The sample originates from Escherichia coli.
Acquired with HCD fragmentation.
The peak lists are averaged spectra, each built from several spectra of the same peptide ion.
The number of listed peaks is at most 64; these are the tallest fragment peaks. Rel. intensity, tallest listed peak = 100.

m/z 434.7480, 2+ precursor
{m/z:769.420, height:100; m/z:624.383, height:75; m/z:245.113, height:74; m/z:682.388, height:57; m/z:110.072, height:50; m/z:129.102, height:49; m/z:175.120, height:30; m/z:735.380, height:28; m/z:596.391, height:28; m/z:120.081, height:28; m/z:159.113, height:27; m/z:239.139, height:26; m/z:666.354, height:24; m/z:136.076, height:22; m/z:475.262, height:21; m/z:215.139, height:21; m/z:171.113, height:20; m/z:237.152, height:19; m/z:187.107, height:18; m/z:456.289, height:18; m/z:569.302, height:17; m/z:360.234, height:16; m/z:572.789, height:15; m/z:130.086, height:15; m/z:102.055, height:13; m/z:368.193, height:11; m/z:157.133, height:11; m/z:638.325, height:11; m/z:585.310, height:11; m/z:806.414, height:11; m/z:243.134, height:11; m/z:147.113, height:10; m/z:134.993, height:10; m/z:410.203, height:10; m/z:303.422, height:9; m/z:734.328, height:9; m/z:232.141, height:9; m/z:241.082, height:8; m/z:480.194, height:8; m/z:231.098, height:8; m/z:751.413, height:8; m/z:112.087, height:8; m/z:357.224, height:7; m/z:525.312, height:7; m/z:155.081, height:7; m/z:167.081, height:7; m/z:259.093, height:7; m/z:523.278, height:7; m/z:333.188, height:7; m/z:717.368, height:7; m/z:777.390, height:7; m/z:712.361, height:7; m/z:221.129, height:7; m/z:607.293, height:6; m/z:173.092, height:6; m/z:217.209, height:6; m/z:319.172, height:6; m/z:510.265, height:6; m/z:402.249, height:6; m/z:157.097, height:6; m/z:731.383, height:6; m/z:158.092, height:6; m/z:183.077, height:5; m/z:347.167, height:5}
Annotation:
mz,ion
102.055,E immonium
112.087,R-17 immonium
159.113,a(2)
187.107,b(2)
245.113,y(2)
333.188,y(6)-17(2+)
357.224,internal SIR
456.289,b(4)
569.302,y(5)
596.391,a(6)
624.383,b(6)
682.388,y(6)
751.413,y(7)-18
769.420,y(7)
Match: VSIRPAPE
P(correct): 99%
Molecular formula: C38H65N11O12; Calculated monoisotopic mass: 867.4814 Da; Bond coverage: 5 of 7; Order taken from the database: P5-A6, P7-E8